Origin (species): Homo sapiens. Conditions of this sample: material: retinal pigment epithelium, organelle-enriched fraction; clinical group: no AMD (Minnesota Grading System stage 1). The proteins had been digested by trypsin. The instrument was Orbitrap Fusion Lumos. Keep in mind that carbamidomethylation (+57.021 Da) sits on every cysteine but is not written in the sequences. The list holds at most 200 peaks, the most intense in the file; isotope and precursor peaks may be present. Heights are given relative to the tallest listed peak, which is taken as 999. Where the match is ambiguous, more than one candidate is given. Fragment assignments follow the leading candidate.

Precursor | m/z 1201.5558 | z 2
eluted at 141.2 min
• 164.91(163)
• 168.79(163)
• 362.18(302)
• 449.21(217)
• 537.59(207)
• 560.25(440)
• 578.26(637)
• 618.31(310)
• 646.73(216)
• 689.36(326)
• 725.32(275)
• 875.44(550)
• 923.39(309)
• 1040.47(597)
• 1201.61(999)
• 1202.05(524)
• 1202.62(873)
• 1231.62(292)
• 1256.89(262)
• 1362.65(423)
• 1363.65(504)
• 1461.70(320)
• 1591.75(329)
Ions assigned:
618.31: y5
689.36: y6
875.44: y7
1231.62: y10
1362.65: y11
1461.70: y12
362.18: b3
449.21: b4
578.26: b5
725.32: b6
1040.47: b9
560.25: b5-H2O
923.39: b8-H2O
1363.65: y11 M+1
Best candidate: (pyro)-ELHSEFSEVMNEIWASDQIR
Reliability: more likely than not, 75%
Alternatives: none